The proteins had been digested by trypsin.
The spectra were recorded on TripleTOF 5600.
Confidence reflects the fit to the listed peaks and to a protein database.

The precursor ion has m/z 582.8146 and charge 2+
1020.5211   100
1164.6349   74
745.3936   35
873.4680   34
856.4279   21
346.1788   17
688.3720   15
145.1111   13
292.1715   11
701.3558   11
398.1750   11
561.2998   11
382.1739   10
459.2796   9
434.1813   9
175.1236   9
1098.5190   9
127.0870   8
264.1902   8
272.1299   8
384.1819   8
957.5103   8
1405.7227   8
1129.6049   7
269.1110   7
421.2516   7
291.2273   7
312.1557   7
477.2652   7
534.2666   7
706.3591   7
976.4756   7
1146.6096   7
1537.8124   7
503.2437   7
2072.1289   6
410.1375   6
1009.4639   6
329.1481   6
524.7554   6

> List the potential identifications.
[+144.1021]-FQGTQLGNR
Estimated confidence: very high, 99%

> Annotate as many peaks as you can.
ion	m/z
y3 +GNR	346.1788
y6 +TQL	688.3720
y7 +G	745.3936
y8 +Q	873.4680
b3 +[+144.1021]-FQG	477.2652
b5 +TQ	706.3591
y2-NH3	272.1299
y8-NH3	856.4279

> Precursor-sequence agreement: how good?
Theory gives m/z 582.8157; the error is then -1.9 ppm.

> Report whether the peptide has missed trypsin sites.
No site was missed.

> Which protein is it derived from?
Formamidopyrimidine-DNA glycosylase (DN052_05925, A0A2W1KJA1), residues 113 to 121.

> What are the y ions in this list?
y3, y6, y7 and y8.